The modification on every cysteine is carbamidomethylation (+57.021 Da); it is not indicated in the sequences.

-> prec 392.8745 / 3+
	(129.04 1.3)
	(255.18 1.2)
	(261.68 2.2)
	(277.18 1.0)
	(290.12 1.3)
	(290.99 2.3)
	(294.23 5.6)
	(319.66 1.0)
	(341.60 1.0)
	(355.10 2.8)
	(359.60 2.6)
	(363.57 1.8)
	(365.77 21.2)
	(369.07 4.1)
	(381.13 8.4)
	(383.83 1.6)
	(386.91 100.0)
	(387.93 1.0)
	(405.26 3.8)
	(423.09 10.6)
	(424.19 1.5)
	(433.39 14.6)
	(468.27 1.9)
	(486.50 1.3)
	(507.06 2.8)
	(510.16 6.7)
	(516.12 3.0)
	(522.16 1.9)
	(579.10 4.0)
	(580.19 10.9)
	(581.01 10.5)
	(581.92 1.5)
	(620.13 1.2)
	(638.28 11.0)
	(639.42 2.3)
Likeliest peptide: QLREAGVEM[Oxidation]K
Estimated probability: 0.99
Modified residues: oxidation on M9 | Elemental formula: C48H85N15O17S | Theoretical neutral mass: 1175.5969 Da | Error: +4.1 ppm | Explained intensity: 71% | Bond coverage: 4 of 9 | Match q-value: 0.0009
Labelled peaks: 261.68 y4++, 294.23 y2+, 381.13 b3-NH3+ or y7-H2O++, 386.91 parent-H2O+++, 423.09 y3+, 424.19 y3+ M+1, 433.39 b8-H2O++, 510.16 b4-NH3+, 579.10 y5+, 580.19 b5-H2O+, 638.28 b6-NH3+, 639.42 b6-NH3+ M+1

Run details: Sampled organism(s): Trichococcus patagoniensis. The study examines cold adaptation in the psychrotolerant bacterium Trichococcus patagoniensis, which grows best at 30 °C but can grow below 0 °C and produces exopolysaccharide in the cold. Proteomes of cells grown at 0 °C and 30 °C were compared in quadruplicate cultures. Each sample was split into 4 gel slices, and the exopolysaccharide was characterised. Experimental condition: strain: DSM 18806T; material: cells; treatment: growth at 30 °C; extract: French press lysate, in-gel tryptic digest; fraction: gel slice d. Enzymatic digestion was performed using trypsin. The fragmentation method was CID, and the measurements were made on LTQ Orbitrap. Fragment m/z values are accurate only to about 0.5.